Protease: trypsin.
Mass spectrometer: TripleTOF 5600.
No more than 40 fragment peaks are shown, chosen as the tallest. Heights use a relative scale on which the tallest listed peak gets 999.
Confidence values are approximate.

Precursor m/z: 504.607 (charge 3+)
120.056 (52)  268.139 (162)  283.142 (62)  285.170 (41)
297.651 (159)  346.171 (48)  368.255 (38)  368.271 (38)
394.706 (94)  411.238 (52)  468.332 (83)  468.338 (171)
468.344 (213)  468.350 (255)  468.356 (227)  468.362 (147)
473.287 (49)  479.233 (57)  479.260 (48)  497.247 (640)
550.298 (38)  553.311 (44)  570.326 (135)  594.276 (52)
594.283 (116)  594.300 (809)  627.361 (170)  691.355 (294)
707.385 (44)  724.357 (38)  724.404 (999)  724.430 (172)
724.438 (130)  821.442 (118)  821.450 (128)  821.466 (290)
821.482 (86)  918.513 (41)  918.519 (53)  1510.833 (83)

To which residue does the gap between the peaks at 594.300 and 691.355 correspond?
With a residue mass of 97.053, proline (P) matches the gap of 97.055.

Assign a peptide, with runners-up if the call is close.
- QRPDPPPPGPGQLR - almost certain, 99%

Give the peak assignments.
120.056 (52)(?)  268.139 (162)(b2-NH3)  283.142 (62)(int(PGQ))  285.170 (41)(b2)
297.651 (159)(b5++)  346.171 (48)(b6++)  368.255 (38)(?)  368.271 (38)(?)
394.706 (94)(b7++)  411.238 (52)(y8++)  468.332 (83)(?)  468.338 (171)(?)
468.344 (213)(?)  468.350 (255)(?)  468.356 (227)(?)  468.362 (147)(?)
473.287 (49)(y4)  479.233 (57)(b4-H2O)  479.260 (48)(?)  497.247 (640)(b4)
550.298 (38)(int(PGPGQL))  553.311 (44)(y5-NH3)  570.326 (135)(y5)  594.276 (52)(?)
594.283 (116)(?)  594.300 (809)(b5)  627.361 (170)(y6)  691.355 (294)(b6)
707.385 (44)(y7-NH3)  724.357 (38)(?)  724.404 (999)(y7)  724.430 (172)(?)
724.438 (130)(?)  821.442 (118)(?)  821.450 (128)(?)  821.466 (290)(y8)
821.482 (86)(?)  918.513 (41)(y9)  918.519 (53)(?)  1510.833 (83)(?)

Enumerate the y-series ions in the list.
y4, y5, y6, y7, y8 and y9.

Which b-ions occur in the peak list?
b2, b4, b5, b6 and b7.